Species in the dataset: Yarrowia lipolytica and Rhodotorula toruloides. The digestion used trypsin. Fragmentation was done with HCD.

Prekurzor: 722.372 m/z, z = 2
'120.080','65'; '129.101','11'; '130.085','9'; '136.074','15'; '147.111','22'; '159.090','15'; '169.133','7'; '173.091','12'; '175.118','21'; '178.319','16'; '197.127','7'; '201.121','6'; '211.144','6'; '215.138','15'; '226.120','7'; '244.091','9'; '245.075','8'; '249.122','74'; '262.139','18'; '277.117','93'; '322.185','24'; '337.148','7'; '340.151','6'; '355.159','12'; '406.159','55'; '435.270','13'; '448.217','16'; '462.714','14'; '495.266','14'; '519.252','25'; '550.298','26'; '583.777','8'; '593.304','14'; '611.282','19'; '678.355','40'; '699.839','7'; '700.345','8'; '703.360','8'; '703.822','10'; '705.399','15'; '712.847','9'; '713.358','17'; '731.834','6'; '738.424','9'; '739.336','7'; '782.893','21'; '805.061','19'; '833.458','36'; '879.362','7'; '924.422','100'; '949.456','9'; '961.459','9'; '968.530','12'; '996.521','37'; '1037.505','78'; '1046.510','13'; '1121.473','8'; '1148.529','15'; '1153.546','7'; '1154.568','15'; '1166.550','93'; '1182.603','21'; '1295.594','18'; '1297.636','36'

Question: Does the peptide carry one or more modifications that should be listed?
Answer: Yes. Modification list: cyclisation to pyroglutamate on the N-terminus.

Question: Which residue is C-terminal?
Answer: Residue: lysine (K).

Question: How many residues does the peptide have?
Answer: Its length is 11 residues.

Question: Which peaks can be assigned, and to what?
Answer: {"y1 +K": 147.111, "y2 +D": 262.139, "y3 +W": 448.217, "y4 +Y": 611.282, "y5 +Q": 739.336, "b4": 495.266, "b6 +PL": 705.399, "b7 +Q": 833.458, "b8 +Y": 996.521, "b9 +W": 1182.603, "b10 +D": 1297.636, "y1-H2O": 129.101, "y1-NH3": 130.085, "a2": 197.127, "a8": 968.530, "precursor-H2O^2+": 713.358, "imm(Y)": 136.074, "imm(W)": 159.090}

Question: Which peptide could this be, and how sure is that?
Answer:
- (-17.03)-QLRNPLQYWDK, firm, 99%

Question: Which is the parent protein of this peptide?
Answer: BY PROTMAP: gi|472588555|gb|EMS26027.1| NADH dehydrogenase (Ubiquinone) 1 beta subcomplex 8 [Rhodosporidium toruloides NP11] gi|647396344|emb|CDR38440.1| RHTO0S03e09538g1_1 [Rhodosporidium toruloides] (FGENESH: predicted gene_1.478, A0A0K3C7I1, Rhodotorula toruloides), residues 62 to 72.

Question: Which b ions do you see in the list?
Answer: b4, b6, b7, b8, b9 and b10.

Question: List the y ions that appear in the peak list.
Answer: y1, y2, y3, y4 and y5.